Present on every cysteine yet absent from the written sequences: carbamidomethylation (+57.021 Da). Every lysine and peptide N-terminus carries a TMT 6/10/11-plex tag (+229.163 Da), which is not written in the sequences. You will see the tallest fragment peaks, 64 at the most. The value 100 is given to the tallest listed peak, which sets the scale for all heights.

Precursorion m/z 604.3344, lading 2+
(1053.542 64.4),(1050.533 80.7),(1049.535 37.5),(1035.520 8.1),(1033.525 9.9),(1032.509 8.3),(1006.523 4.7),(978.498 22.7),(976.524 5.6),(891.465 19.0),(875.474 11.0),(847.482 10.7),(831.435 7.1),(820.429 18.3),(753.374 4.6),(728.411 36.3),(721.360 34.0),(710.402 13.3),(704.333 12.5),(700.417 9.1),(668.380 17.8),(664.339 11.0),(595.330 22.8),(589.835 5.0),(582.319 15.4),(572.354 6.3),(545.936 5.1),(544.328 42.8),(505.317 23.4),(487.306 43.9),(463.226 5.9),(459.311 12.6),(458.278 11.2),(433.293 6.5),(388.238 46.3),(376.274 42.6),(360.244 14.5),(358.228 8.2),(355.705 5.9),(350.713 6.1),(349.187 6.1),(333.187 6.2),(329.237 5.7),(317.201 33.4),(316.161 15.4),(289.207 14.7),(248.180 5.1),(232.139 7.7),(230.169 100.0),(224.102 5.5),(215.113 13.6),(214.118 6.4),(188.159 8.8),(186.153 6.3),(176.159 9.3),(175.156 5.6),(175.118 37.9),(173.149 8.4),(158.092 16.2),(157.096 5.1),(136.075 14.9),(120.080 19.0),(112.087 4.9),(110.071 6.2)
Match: SAVGPSFTGR 0.99
Modified residues: only the fixed ones | Molecular formula: C50[13C]4H87N14[15N]O16 | Calculated monoisotopic mass: 1206.6560 Da | Mass error: -1.4 ppm | Share of listed intensity explained: 57% | Backbone bonds with an ion: 8 of 9 | Measured neutral mass: 1206.654 Da
Matched peaks:
(1053.542 64.4) none,(1050.533 80.7) none,(1049.535 37.5) none,(1035.520 8.1) none,(1033.525 9.9) none,(1032.509 8.3) none,(1006.523 4.7) none,(978.498 22.7) none,(976.524 5.6) b(8),(891.465 19.0) y(9),(875.474 11.0) b(7),(847.482 10.7) a(7),(831.435 7.1) none,(820.429 18.3) y(8),(753.374 4.6) none,(728.411 36.3) b(6),(721.360 34.0) y(7),(710.402 13.3) b(6)-H2O,(704.333 12.5) y(7)-NH3,(700.417 9.1) a(6),(668.380 17.8) none,(664.339 11.0) y(6),(595.330 22.8) precursor-H2O²⁺,(589.835 5.0) none,(582.319 15.4) none,(572.354 6.3) none,(545.936 5.1) none,(544.328 42.8) b(4),(505.317 23.4) none,(487.306 43.9) b(3),(463.226 5.9) y(4)-NH3,(459.311 12.6) a(3),(458.278 11.2) none,(433.293 6.5) none,(388.238 46.3) b(2),(376.274 42.6) none,(360.244 14.5) a(2),(358.228 8.2) none,(355.705 5.9) none,(350.713 6.1) none,(349.187 6.1) none,(333.187 6.2) y(3),(329.237 5.7) none,(317.201 33.4) b(1),(316.161 15.4) y(3)-NH3,(289.207 14.7) a(1),(248.180 5.1) none,(232.139 7.7) y(2),(230.169 100.0) intact tag,(224.102 5.5) none,(215.113 13.6) y(2)-NH3,(214.118 6.4) none,(188.159 8.8) none,(186.153 6.3) none,(176.159 9.3) none,(175.156 5.6) none,(175.118 37.9) y(1),(173.149 8.4) none,(158.092 16.2) y(1)-NH3,(157.096 5.1) int VG,(136.075 14.9) none,(120.080 19.0) immonium F,(112.087 4.9) immonium R-NH3,(110.071 6.2) none

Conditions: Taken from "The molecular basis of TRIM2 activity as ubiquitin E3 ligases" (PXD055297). The study covers Homo sapiens and Mus musculus. The study identifies ubiquitination substrates of the E3 ligase TRIM2 with ubiquitin-specific proximity labelling and TMT proteomics in transfected HEK293-T cells, maps TMEM106B ubiquitination sites and interactors, and profiles the full proteome of wild type versus TRIM2/TRIM3 double knockout mouse stem cell-derived neurons. Sample details: method: TMT isobaric labelling, high pH reversed-phase fractionation, nanoLC-MS/MS DDA; fraction: fraction 10. Protease used: trypsin. Fragmentation type: HCD.